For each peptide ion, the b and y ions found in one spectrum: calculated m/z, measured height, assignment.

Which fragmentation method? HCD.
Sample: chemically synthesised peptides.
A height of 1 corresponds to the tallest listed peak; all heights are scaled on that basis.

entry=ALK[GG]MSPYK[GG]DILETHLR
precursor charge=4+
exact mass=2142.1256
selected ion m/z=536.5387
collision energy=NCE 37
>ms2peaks
(175.119,0.250) y1
(185.128,0.140) b2
(213.135,0.090) y3(2+)
(263.658,0.180) y4(2+)
(288.203,0.220) y2
(323.173,0.020) b5(2+)
(328.180,0.020) y5(2+)
(384.722,0.160) y6(2+)
(425.262,0.340) y3
(427.266,0.270) b3
(441.264,0.060) y7(2+)
(498.777,0.080) y8(2+)
(500.272,0.050) y11(3+)
(526.310,0.710) y4
(529.283,0.020) y12(3+)
(558.307,0.050) b4
(574.300,0.060) b8(2+)
(619.846,0.120) y9(2+)
(645.339,0.120) b5
(655.352,1.000) y5
(701.378,0.090) y10(2+)
(749.904,0.190) y11(2+)
(768.436,0.890) y6
(793.420,0.090) y12(2+)
(881.520,0.270) y7
(996.547,0.470) y8
(1238.685,0.070) y9
(1401.749,0.030) y10

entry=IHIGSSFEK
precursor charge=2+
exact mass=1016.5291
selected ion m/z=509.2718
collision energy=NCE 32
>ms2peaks
(147.113,0.160) y1
(251.150,0.980) b2
(276.155,0.090) y2
(364.234,0.200) b3
(423.224,0.060) y3
(452.730,1.000) y8(2+)
(510.256,0.040) y4
(595.320,0.020) b6
(597.288,0.050) y5
(654.309,0.550) y6
(742.388,0.030) b7
(767.393,0.870) y7
(871.431,0.030) b8
(904.452,0.050) y8

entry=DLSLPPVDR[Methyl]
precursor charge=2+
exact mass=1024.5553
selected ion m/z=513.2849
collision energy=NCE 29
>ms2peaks
(189.135,0.090) y1
(229.118,0.200) b2
(250.645,0.010) y4(2+)
(299.171,0.340) y5(2+)
(316.150,0.210) b3
(500.283,0.100) y4
(597.336,1.000) y5
(710.420,0.070) y6
(797.452,0.220) y7

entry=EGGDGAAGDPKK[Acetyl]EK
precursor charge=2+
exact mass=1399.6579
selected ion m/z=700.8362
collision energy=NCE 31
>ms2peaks
(147.113,0.050) y1
(187.071,0.020) b2
(244.093,0.040) b3
(276.155,0.060) y2
(359.120,0.060) b4
(416.141,0.030) b5
(422.232,0.020) y7(2+)
(446.261,0.130) y3
(457.751,0.070) y8(2+)
(487.178,0.080) b6
(493.269,0.040) y9(2+)
(521.780,0.200) y10(2+)
(558.215,0.040) b7
(574.356,0.030) y4
(579.293,0.050) y11(2+)
(607.804,0.110) y12(2+)
(636.315,0.100) y13(2+)
(671.409,1.000) y5
(730.264,0.100) b9
(786.436,0.060) y6
(843.457,0.360) y7
(914.494,0.420) y8
(985.531,0.110) y9
(1042.553,0.140) y10
(1125.517,0.020) b12
(1157.580,0.030) y11
(1214.601,0.020) y12
(1254.560,0.020) b13

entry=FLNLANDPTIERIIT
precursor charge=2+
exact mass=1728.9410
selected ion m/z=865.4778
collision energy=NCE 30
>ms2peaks
(261.160,0.300) b2
(375.203,0.660) b3
(488.287,0.130) b4
(502.335,0.100) y4
(559.324,0.080) b5
(631.377,0.110) y5
(692.865,0.030) b12(2+)
(735.402,0.030) y13(2+)
(744.461,0.030) y6
(749.407,0.040) b13(2+)
(788.394,0.050) b7
(942.562,1.000) y8
(1057.589,0.170) y9
(1171.632,0.440) y10
(1242.669,0.450) y11
(1355.753,0.100) y12
(1469.796,0.110) y13

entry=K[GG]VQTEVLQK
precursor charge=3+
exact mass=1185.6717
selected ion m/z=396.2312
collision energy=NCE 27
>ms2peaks
(138.089,0.080) y2(2+)
(147.113,0.750) y1
(244.166,0.290) y4(2+)
(275.171,0.430) y2
(342.214,0.450) b2
(388.255,0.970) y3
(470.272,0.580) b3
(472.774,0.730) y8(2+)
(487.324,0.960) y4
(571.320,0.290) b4
(616.366,0.460) y5
(700.362,0.390) b5
(717.414,1.000) y6

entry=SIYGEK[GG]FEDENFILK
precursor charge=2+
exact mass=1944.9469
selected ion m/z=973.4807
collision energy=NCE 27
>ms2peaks
(147.113,0.100) y1
(201.123,0.180) b2
(260.197,0.330) y2
(364.187,0.060) b3
(373.281,0.130) y3
(421.208,0.030) b4
(520.349,0.060) y4
(550.251,0.040) b5
(592.267,0.170) b9(2+)
(634.392,0.070) y5
(698.859,0.180) y10(2+)
(763.435,0.140) y6
(787.344,0.060) b12(2+)
(791.891,0.350) y12(2+)
(792.389,0.280) b6
(873.423,1.000) y13(2+)
(878.462,0.200) y7
(939.457,0.070) b7
(1007.504,0.360) y8
(1068.500,0.030) b8
(1154.573,0.640) y9
(1183.527,0.040) b9
(1396.711,0.260) y10
(1525.753,0.040) y11
(1582.775,0.160) y12
(1686.765,0.030) b13
(1745.838,0.060) y13

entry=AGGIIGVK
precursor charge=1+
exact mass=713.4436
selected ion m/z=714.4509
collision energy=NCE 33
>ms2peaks
(147.113,0.330) y1
(186.087,0.140) b3
(246.181,0.160) y2
(299.171,0.870) b4
(303.203,1.000) y3
(412.255,0.130) b5
(416.287,0.800) y4
(469.277,0.390) b6
(529.371,0.060) y5
(568.345,0.170) b7
(586.392,0.090) y6
(643.414,0.050) y7

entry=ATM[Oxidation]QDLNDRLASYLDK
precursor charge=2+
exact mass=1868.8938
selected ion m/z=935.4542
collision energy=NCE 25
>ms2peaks
(147.113,0.540) y1
(262.140,1.000) y2
(320.127,0.060) b3
(375.224,0.620) y3
(448.186,0.080) b4
(538.287,0.370) y4
(563.213,0.450) b5
(623.298,0.140) b11(2+)
(625.319,0.670) y5
(654.351,0.250) y11(2+)
(666.814,0.190) b12(2+)
(676.297,0.150) b6
(696.356,0.240) y6
(711.865,0.050) y12(2+)
(748.346,0.320) b13(2+)
(775.894,0.160) y13(2+)
(804.888,0.220) b14(2+)
(809.440,0.060) y7
(849.412,0.600) y14(2+)
(862.401,0.770) b15(2+)
(899.936,0.220) y15(2+)
(905.367,0.370) b8
(965.541,0.930) y8
(1061.468,0.060) b9
(1080.568,0.070) y9
(1174.552,0.190) b10
(1194.611,0.210) y10
(1245.589,0.540) b11
(1307.695,0.460) y11
(1332.621,0.240) b12
(1422.722,0.220) y12
(1495.685,0.410) b13
(1608.769,0.480) b14
(1723.796,0.400) b15

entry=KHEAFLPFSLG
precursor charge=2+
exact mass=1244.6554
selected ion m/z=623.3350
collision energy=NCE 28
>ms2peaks
(189.123,0.260) y2
(266.161,0.050) b2
(276.155,0.120) y3
(363.700,0.020) b6(2+)
(395.204,0.030) b3
(412.227,0.130) b7(2+)
(423.224,0.020) y4
(466.241,0.040) b4
(485.761,0.160) b8(2+)
(520.277,1.000) y5
(529.277,0.570) b9(2+)
(585.819,0.220) b10(2+)
(613.309,0.130) b5
(633.361,0.100) y6
(726.393,0.710) b6
(823.446,0.030) b7
(970.515,0.280) b8
(1057.547,0.370) b9

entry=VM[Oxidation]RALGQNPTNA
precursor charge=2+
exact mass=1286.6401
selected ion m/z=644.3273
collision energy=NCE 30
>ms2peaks
(204.098,0.120) y2
(247.111,0.020) b2
(305.146,0.020) y3
(386.710,0.020) b7(2+)
(402.198,0.260) y4
(403.212,0.050) b3
(443.732,0.140) b8(2+)
(474.249,0.020) b4
(492.258,0.050) b9(2+)
(516.241,0.030) y5
(542.782,0.060) b10(2+)
(587.333,0.120) b5
(599.803,0.030) b11(2+)
(644.355,1.000) b6
(701.321,0.020) y7
(772.413,0.170) b7
(886.456,0.500) b8
(1084.557,0.080) b10